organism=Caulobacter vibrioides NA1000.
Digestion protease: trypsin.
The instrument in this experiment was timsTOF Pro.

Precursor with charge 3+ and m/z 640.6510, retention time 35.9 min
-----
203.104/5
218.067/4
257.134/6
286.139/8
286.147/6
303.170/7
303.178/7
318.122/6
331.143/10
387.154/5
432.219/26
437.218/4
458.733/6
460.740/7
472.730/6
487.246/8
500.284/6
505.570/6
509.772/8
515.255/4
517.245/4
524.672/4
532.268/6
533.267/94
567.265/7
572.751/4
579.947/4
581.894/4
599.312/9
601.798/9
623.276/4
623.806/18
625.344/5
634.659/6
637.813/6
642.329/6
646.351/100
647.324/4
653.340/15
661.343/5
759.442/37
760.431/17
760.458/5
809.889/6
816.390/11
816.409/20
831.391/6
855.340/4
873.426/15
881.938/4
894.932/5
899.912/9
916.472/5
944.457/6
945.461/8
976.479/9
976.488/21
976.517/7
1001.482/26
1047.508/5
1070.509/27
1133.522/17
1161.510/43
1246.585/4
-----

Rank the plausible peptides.
FHPTGIYGAGC[Carbamidomethyl]LITEGAR - 99%

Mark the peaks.
y3	303.178
y4	432.219
y5	533.267
y6	646.351
y7	759.442
y9	976.488
y10	1047.508
b6	653.340
b7	816.409
b8	873.426
b8^2+	437.218
b9	944.457
b9^2+	472.730
b10	1001.482
b11	1161.510
b12^2+	637.813
y3-NH3	286.147
y5-H2O	515.255
y16-NH3^2+	809.889
a6	625.344
a9	916.472
a11	1133.522
precursor-H2O^3+	634.659
internal GC[Carbamidomethyl]L	331.143